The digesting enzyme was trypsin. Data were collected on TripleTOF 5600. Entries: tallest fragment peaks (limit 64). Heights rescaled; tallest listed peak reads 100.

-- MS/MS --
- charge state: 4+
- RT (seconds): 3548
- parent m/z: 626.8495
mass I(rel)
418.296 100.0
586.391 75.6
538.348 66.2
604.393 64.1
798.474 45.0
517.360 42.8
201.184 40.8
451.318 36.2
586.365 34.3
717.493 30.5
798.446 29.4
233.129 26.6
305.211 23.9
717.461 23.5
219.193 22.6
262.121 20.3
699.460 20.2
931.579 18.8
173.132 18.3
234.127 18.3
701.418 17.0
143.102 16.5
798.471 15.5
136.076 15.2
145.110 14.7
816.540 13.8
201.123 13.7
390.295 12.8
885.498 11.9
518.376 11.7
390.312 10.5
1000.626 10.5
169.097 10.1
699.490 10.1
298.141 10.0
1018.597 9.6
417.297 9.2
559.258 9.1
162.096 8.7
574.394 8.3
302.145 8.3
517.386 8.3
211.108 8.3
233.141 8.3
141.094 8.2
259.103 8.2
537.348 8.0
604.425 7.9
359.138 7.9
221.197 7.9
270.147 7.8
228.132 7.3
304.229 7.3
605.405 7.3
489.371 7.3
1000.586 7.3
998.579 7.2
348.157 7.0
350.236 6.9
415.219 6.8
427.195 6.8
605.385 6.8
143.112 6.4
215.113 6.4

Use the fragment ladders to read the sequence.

The neutral mass of the precursor (m/z 626.8495, 4+) is 2503.369 Da.

y ions: C-terminus first, starting mass water plus a proton (19.018):
y1 451.318: +432.300 = K(+304.21)
y2 538.348: +87.030 = S
y3 701.418: +163.070 = Y
y4 798.471: +97.053 = P
y5 885.498: +87.027 = S
y6 998.579: +113.081 = L/I
Last y ion to whole peptide (MH+): 1505.80 = a gap that this step does not resolve

Stepping through the b ions from the N-terminus, beginning from a proton (1.007):
b1 418.296: +417.289 = L/I with the terminal +304.21
b2 517.360: +99.064 = V
b3 604.393: +87.033 = S
b4 717.493: +113.100 = L/I
b6 931.579: +214.086 = a mass that would fit D + V
b7 1018.597: +87.018 = S

Between the cleavages of b 1018.597 and y 998.579, by the precursor mass: 488.21 = a gap that this step does not resolve

So far the sequence reads [iTRAQ8plex]-LVSL[gap 214.086]S[gap 488.21]LSPYSK[iTRAQ8plex], with masses in place of the unread parts. Any L could be I.

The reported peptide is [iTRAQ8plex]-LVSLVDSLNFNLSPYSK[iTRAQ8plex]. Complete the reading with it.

VD accounts for the 214.086 gap (calc. 214.095).
LNFN accounts for the 488.21 gap (calc. 488.238).
Peptide mass: 2503.415 Da (calculated).

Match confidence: 0.99
Explained peaks:
ion	m/z
y(1)	451.318
y(2)	538.348
y(3)	701.418
y(4)	798.471
y(5)	885.498
y(6)	998.579
b(1)	418.296
b(2)	517.360
b(3)	604.393
b(4)	717.493
b(5)	816.540
b(6)	931.579
b(7)	1018.597
b(3)-H2O	586.391
b(4)-H2O	699.460
b(7)-H2O	1000.586
a(1)	390.295
a(2)	489.371
int(SL)	201.123
int(LN)	228.132
int(NF)	262.121
int(SPY)	348.157
int(SLVD)	415.219
immonium Y	136.076
tag ion	305.211